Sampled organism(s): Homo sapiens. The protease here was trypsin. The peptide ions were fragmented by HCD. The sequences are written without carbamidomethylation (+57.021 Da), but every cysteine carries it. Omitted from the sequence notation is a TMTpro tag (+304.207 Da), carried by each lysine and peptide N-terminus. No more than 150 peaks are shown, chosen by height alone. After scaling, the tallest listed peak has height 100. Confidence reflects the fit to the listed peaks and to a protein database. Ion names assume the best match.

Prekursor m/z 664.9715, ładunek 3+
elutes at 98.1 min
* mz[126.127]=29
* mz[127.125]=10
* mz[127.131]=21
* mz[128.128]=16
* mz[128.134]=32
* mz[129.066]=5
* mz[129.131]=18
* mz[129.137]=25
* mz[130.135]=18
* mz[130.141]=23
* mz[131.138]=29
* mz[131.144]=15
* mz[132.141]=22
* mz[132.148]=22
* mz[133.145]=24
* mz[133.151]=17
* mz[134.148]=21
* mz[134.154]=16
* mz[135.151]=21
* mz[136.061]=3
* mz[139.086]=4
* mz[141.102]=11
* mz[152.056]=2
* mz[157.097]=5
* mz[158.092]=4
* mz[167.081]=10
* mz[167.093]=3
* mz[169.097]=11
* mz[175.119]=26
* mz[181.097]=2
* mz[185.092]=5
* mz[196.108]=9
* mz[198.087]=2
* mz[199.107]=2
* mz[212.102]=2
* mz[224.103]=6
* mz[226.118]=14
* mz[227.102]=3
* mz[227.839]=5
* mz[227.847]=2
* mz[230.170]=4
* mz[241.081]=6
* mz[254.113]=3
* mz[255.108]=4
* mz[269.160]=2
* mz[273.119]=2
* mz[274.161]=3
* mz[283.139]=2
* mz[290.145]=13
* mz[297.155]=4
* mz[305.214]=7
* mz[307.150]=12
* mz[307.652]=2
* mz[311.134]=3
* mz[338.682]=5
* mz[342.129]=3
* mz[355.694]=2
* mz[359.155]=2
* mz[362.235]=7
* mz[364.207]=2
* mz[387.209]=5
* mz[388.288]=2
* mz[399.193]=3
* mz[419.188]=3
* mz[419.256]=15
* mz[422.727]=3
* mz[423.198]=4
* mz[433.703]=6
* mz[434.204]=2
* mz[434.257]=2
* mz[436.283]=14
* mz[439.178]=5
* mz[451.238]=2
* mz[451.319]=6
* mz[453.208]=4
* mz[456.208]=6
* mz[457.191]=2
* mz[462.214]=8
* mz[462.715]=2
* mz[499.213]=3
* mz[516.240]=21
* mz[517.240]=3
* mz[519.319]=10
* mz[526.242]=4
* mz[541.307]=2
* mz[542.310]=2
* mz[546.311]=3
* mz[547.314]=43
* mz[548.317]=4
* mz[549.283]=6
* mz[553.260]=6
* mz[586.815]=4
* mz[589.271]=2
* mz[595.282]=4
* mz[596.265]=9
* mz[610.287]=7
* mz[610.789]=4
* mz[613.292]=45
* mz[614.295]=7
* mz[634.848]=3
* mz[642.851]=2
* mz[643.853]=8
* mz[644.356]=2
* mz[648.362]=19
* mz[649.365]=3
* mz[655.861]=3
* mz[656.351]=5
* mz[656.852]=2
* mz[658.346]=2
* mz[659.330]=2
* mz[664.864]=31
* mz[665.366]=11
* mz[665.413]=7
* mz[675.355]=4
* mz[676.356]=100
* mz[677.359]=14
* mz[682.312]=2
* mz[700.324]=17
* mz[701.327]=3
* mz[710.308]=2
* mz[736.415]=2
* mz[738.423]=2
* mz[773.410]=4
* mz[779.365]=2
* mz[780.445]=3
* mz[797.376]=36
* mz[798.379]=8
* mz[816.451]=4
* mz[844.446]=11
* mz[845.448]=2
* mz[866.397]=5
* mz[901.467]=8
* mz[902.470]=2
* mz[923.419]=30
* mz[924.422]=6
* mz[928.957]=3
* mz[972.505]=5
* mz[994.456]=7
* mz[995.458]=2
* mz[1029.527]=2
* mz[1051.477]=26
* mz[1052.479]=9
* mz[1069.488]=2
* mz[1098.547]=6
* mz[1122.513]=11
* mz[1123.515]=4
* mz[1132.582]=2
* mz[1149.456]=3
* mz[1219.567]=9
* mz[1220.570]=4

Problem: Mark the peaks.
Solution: 175.119 y1+, 290.145 y2+, 419.188 y3+, 516.240 y4+, 613.292 y5+, 307.150 y5++, 700.324 y6+, 797.376 y7+, 399.193 y7++, 1149.456 y11+, 362.235 b1+, 419.256 b2+, 547.314 b3+, 676.356 b4+, 773.410 b5+, 844.446 b6+, 901.467 b7+, 972.505 b8+, 1029.527 b9+, 158.092 y1-NH3+, 273.119 y2-NH3+, 499.213 y4-NH3+, 595.282 y5-H2O+, 596.265 y5-NH3+, 682.312 y6-H2O+, 779.365 y7-H2O+, 866.397 y8-H3PO4+, 433.703 y8-H3PO4++, 923.419 y9-H3PO4+, 462.214 y9-H3PO4++, 994.456 y10-H3PO4+, 1051.477 y11-H3PO4+, 526.242 y11-H3PO4++, 1122.513 y12-H3PO4+, 1219.567 y13-H3PO4+, 610.287 y13-H3PO4++, 658.346 b4-H2O+, 659.330 b4-NH3+, 1098.547 b10-H3PO4+, 519.319 a3+, 648.362 a4+, 816.451 a6+, 129.066 int AG, 141.102 int PA-CO, 157.097 int PS-CO, 167.081 int PS-H2O, 169.097 int PA, 185.092 int PS, 199.107 int EP-CO, 226.118 int PAG, 227.102 int EP, 297.155 int PAGA, 342.129 int PED, 439.178 int PPED, 305.214 whole tag, 126.127 reporter, 127.125 reporter, 127.131 reporter, 128.128 reporter, 128.134 reporter, 129.131 reporter, 129.137 reporter, 130.135 reporter, 130.141 reporter, 131.138 reporter, 131.144 reporter, 132.141 reporter, 132.148 reporter, 133.145 reporter, 133.151 reporter, 134.148 reporter, 134.154 reporter, 135.151 reporter, 307.652 y5++ isotope, 434.204 y8-H3PO4++ isotope, 462.715 y9-H3PO4++ isotope, 517.240 y4+ isotope, 548.317 b3+ isotope, 610.789 y13-H3PO4++ isotope, 614.295 y5+ isotope, 649.365 a4+ isotope, 677.359 b4+ isotope, 701.327 y6+ isotope, 798.379 y7+ isotope, 845.448 b6+ isotope, 902.470 b7+ isotope, 924.422 y9-H3PO4+ isotope, 995.458 y10-H3PO4+ isotope, 1052.479 y11-H3PO4+ isotope, 1123.515 y12-H3PO4+ isotope, 1220.570 y13-H3PO4+ isotope

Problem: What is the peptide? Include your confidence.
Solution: GGQEPAGAGS[Phospho]PSPPEDR, 99%

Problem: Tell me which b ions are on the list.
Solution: b1, b2, b3, b4, b5, b6, b7, b8 and b9.

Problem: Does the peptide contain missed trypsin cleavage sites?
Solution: The peptide contains none.